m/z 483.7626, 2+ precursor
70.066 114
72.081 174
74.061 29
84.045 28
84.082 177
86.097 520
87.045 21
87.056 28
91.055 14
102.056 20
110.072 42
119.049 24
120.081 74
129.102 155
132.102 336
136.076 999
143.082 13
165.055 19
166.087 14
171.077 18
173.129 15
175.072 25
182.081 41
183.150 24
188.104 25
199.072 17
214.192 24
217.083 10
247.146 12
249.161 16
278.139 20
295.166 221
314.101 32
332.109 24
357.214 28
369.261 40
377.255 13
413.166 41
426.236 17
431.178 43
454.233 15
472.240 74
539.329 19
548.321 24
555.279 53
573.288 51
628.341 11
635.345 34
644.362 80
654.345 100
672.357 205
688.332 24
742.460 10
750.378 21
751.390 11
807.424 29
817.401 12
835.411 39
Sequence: KLDDTVYL
Assignment confidence: secure, 99%
PTMs: none; Theoretical neutral mass: 965.5070 Da; Error: +3.8 ppm; Matched intensity: 75%; Bond coverage: 5 of 7; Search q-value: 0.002; Protein: FAST kinase domain-containing protein 2, mitochondrial (FASTKD2, Q9NYY8); Position in protein: 548-555; Organism: Homo sapiens; Measured neutral mass: 965.511 Da; Order not fixed by the main ion series: K1-D3
Fragment matches: imm. Y = 136.076 | imm. L/I = 86.097 | y1 = 132.102 | y2 = 295.166 | b6 = 672.357 | imm. K-NH3 = 84.082 | imm. V = 72.081 | b6-H2O = 654.345 | a6 = 644.362 | b4 = 472.240 | b5-H2O = 555.279 | b5 = 573.288 | internal-DDTV = 431.178 | internal-DDT-H2O = 314.101 | imm. T = 74.061 | b3 = 357.214 | a2 = 214.192 | internal-DDT = 332.109 | b5-H2O++ = 278.139 | internal-DT-H2O = 199.072 | b4-H2O = 454.233 | b7-H2O = 817.401 | internal-DT = 217.083

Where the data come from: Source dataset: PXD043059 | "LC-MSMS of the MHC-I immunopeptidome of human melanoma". The analysed material came from Homo sapiens. Recorded for this sample: extract: MHC class I immunoprecipitated peptides. Sample preparation did not include digestion with a protease. Data were collected on orbitrap.